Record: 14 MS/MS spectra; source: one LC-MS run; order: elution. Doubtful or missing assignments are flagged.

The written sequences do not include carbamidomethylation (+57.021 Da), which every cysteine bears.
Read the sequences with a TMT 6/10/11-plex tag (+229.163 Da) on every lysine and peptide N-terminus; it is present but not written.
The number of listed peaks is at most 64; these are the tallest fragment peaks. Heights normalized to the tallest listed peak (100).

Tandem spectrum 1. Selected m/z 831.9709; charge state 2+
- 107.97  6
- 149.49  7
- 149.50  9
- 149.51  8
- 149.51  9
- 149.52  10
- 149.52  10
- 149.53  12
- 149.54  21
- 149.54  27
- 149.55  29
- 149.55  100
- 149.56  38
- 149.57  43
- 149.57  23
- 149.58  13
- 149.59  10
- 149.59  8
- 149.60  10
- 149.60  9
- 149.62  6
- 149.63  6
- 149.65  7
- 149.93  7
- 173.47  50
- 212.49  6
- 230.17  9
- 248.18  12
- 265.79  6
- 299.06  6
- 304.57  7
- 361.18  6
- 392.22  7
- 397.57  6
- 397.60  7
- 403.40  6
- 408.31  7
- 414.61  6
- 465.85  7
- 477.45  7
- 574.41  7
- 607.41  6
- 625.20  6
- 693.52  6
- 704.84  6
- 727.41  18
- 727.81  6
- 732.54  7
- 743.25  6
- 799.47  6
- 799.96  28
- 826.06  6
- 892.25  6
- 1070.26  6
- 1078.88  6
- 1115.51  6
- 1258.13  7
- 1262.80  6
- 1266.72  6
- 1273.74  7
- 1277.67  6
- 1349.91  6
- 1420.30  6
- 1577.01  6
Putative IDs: not identified

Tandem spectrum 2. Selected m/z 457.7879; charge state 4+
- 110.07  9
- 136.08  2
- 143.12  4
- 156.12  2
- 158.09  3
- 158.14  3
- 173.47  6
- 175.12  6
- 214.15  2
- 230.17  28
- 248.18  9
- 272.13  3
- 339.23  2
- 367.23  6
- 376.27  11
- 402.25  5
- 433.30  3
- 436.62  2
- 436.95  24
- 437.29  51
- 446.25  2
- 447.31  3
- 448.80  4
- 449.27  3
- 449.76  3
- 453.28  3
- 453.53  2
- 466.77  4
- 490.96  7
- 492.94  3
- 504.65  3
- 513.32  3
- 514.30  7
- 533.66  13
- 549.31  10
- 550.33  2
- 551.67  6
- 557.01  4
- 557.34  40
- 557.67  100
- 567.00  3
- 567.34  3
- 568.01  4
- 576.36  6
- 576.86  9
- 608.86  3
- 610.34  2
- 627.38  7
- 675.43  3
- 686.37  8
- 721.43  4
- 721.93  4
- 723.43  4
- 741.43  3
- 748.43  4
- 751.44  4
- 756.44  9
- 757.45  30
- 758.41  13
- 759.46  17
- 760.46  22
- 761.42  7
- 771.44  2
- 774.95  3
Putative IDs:
  SKEEYKK - tentative
Matched peaks: 136.08 is imm Y, 230.17 is cleaved tag, 376.27 is y1, 402.25 is b3²⁺, 448.80 is y3²⁺, 453.28 is prec-H2O⁴⁺, 453.53 is prec-NH3⁴⁺, 466.77 is b4²⁺, 504.65 is y6³⁺, 513.32 is y4²⁺

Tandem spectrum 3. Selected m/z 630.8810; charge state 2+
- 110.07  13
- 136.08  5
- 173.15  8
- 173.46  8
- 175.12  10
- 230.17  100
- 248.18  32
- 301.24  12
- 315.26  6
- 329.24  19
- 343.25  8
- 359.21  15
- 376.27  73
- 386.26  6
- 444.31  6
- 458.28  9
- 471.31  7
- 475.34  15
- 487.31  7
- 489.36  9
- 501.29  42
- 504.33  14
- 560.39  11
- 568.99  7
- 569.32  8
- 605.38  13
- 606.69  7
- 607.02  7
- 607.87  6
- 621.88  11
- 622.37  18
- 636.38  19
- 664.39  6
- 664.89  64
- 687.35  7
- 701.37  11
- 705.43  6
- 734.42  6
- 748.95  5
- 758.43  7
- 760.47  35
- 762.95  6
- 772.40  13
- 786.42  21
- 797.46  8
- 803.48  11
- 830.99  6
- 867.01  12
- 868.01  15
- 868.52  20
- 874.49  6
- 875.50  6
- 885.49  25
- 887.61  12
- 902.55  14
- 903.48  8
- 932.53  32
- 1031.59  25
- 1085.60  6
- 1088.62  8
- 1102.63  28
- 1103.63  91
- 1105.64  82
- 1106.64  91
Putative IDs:
  VGDEGVVK - fair
Matched peaks: 230.17 is cleaved tag, 301.24 is a1, 329.24 is b1, 376.27 is y1, 386.26 is b2, 475.34 is y2, 501.29 is b3, 621.88 is prec-H2O²⁺, 687.35 is b5, 758.43 is a6, 760.47 is y5, 786.42 is b6, 875.50 is y6, 885.49 is b7, 932.53 is y7

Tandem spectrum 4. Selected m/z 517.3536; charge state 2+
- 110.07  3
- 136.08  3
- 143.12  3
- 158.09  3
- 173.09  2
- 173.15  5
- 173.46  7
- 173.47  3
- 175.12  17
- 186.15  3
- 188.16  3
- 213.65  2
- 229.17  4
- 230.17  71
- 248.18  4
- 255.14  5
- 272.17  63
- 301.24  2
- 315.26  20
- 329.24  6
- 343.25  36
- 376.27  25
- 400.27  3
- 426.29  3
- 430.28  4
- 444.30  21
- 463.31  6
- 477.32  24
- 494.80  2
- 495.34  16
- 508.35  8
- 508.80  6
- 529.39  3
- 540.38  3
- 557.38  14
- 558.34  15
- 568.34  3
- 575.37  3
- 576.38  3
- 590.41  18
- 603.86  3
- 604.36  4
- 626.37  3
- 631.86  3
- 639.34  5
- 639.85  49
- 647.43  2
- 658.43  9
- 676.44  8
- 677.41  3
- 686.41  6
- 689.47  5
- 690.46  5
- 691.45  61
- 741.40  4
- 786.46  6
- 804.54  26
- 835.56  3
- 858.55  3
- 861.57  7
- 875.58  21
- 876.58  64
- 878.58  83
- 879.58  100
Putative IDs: unknown

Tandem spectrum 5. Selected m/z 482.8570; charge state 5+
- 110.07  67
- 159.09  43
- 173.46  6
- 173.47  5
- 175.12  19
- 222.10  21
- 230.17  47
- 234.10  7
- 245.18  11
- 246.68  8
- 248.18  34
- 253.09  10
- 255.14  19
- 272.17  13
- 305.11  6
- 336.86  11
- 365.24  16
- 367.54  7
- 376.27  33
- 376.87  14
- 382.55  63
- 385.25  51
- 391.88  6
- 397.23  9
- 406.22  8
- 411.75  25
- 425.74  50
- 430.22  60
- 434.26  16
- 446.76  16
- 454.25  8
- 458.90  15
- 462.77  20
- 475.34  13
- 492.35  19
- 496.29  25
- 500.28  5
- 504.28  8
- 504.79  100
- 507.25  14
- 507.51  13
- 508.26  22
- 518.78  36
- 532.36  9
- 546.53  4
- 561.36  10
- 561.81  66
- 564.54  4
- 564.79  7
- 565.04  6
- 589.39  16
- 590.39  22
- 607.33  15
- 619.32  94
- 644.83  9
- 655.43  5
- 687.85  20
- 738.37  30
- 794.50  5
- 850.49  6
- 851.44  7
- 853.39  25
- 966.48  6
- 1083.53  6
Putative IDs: no reliable match

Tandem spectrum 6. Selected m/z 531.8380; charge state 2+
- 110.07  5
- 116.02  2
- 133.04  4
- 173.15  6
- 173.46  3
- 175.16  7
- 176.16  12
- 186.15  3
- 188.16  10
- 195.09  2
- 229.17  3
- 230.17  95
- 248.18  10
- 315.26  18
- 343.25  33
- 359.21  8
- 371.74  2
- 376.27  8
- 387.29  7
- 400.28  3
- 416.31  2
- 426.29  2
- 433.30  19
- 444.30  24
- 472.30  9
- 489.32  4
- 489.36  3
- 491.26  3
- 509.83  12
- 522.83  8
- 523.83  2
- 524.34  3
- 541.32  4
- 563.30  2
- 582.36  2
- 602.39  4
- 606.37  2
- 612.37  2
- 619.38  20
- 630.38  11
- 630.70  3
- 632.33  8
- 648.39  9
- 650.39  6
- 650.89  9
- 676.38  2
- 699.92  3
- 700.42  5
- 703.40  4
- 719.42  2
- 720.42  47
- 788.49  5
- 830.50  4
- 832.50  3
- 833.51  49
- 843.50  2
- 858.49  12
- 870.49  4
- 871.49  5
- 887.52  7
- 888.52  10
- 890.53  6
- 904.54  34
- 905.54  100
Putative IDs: no reliable match

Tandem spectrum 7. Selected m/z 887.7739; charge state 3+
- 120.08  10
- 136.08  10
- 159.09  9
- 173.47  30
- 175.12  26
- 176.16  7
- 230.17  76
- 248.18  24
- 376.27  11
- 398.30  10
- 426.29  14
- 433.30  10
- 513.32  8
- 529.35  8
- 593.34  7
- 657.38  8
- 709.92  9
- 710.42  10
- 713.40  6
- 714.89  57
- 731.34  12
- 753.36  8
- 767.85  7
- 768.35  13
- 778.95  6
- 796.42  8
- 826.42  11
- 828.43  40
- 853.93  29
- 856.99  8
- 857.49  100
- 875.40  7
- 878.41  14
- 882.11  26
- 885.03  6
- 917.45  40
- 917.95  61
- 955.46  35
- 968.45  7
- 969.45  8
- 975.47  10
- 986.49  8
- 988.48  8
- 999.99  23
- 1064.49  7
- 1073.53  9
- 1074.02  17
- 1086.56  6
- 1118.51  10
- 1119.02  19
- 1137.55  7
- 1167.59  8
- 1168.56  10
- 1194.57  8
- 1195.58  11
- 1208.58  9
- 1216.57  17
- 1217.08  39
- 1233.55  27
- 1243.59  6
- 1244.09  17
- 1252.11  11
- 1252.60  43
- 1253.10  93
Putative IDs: no peptide assigned

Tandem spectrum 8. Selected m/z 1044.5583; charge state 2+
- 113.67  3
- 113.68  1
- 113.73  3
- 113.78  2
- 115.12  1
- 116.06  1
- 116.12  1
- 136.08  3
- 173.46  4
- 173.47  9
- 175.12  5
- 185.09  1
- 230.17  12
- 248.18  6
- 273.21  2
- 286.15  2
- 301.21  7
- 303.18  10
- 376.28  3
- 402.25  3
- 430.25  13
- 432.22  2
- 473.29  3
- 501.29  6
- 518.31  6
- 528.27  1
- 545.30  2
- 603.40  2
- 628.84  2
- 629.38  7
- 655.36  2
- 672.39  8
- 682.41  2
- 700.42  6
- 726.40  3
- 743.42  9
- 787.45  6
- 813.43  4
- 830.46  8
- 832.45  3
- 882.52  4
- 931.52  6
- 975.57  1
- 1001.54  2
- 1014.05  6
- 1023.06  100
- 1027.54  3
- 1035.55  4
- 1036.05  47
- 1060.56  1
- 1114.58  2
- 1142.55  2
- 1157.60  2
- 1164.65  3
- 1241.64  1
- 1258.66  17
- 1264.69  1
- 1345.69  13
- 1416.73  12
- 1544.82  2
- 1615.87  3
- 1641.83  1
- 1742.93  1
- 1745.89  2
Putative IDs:
  MATVDALPMVSPSRDLR - tentative
Matched peaks: 175.12 is y1, 230.17 is cleaved tag, 726.40 is y6-NH3, 743.42 is y6, 813.43 is y7-NH3, 830.46 is y7, 931.52 is b7, 1035.55 is prec-H2O²⁺, 1036.05 is prec-NH3²⁺, 1060.56 is y9, 1157.60 is y10, 1258.66 is b10, 1345.69 is b11

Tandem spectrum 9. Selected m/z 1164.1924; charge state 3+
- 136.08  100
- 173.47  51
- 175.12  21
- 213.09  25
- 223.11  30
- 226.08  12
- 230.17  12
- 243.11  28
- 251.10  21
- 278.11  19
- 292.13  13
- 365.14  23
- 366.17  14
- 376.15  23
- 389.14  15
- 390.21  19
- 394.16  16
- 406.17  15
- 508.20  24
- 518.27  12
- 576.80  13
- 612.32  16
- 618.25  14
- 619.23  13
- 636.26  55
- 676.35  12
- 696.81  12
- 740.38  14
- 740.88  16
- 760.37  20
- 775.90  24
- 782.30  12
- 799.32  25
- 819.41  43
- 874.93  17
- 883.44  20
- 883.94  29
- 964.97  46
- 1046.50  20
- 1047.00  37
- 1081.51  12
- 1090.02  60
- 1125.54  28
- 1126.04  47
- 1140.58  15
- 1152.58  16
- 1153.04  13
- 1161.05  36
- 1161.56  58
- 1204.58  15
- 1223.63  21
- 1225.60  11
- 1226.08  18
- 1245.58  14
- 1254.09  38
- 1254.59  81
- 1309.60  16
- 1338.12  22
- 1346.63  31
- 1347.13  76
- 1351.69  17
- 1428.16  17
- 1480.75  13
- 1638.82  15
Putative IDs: unknown

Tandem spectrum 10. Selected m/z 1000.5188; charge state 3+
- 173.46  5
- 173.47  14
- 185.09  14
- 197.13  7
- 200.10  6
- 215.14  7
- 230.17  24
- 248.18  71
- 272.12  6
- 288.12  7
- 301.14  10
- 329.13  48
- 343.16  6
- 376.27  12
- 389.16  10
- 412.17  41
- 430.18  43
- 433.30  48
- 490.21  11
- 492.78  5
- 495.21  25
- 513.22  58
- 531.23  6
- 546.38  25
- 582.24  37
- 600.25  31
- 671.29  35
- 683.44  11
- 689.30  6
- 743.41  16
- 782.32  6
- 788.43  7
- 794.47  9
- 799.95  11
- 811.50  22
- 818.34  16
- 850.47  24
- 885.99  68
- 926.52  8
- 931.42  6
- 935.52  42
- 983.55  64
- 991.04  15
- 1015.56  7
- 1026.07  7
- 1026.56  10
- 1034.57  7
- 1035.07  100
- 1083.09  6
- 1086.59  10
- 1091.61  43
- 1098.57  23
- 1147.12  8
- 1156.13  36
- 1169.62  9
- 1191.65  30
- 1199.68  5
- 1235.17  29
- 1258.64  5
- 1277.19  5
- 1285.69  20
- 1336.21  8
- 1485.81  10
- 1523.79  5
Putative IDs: unidentified

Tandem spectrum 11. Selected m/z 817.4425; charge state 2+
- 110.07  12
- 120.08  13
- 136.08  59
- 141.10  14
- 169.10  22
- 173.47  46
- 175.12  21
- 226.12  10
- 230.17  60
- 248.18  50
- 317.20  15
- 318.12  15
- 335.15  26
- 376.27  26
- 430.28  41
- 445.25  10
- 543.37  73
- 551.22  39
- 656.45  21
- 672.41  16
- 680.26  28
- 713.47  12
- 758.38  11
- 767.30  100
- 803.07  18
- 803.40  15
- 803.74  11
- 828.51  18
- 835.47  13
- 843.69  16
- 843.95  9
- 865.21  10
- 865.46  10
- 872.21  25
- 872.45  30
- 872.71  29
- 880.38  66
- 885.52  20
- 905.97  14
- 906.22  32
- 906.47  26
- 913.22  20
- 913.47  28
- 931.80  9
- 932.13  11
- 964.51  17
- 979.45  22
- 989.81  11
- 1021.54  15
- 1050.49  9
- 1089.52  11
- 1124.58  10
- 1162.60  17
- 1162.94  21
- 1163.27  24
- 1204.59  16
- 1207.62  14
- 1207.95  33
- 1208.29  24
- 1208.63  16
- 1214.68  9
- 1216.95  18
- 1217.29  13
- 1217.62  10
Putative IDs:
  SLLEREMELER - fair
Matched peaks: 175.12 is y1, 230.17 is cleaved tag, 317.20 is b1, 430.28 is b2, 543.37 is b3, 672.41 is b4, 828.51 is b5, 1204.59 is y9

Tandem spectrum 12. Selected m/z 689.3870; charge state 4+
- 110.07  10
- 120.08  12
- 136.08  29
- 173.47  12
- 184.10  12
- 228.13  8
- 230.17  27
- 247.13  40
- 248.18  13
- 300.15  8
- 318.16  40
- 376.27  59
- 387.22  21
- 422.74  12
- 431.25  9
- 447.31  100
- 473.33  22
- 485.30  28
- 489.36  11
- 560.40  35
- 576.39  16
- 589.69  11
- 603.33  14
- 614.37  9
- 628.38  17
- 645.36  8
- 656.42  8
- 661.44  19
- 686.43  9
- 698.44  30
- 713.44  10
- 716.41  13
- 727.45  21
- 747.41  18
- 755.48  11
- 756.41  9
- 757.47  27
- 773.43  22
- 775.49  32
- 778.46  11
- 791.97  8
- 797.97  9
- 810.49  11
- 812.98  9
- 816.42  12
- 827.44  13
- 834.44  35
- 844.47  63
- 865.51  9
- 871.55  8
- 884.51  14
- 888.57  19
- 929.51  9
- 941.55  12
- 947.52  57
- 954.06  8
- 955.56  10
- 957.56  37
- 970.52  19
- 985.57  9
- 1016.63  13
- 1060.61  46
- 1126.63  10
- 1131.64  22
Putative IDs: no confident match
Seems to contain ions of: SSPLVGNICVYASIK (3+, m/z 689.39): 376.27 is y1, 489.36 is y2, 576.39 is y3, 614.37 is b4, 713.44 is b5, 810.49 is y5, 884.51 is b7

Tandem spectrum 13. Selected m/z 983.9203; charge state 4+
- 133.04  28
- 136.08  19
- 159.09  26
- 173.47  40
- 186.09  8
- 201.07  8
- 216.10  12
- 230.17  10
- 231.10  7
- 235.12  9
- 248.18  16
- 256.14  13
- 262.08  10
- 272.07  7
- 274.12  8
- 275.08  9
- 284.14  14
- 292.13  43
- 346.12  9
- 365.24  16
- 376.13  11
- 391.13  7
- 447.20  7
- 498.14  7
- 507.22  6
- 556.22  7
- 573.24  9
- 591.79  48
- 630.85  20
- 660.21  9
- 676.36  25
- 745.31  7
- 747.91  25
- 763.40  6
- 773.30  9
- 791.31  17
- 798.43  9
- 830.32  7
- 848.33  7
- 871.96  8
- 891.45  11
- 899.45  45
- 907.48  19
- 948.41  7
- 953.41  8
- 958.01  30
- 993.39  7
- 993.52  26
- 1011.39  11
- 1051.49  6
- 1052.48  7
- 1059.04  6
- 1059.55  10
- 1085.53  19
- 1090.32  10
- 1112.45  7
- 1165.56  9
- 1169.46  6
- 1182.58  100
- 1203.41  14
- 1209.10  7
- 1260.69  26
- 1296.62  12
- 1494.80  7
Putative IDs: no peptide assigned

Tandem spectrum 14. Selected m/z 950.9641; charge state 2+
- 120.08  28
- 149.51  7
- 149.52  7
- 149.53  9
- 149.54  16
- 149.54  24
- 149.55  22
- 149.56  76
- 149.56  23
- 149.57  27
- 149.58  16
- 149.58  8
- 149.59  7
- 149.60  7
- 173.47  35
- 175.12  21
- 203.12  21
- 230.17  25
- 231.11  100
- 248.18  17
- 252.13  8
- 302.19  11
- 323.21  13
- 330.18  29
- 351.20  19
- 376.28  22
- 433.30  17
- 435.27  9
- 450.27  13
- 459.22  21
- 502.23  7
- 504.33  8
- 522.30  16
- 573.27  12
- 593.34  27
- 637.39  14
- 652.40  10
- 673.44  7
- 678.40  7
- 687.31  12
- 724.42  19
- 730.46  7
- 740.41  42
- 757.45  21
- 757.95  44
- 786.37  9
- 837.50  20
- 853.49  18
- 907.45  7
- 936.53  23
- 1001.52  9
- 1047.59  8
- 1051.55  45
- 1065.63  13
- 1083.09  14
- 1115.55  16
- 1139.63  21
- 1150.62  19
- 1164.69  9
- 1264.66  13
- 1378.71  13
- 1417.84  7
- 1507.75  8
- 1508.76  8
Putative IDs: no reliable match

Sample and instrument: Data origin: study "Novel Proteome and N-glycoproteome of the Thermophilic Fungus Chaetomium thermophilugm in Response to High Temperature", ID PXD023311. Sampled organism(s): Thermochaetoides thermophila. The proteins underwent trypsin digestion. Fragmentation: HCD; instrument: Q Exactive Plus.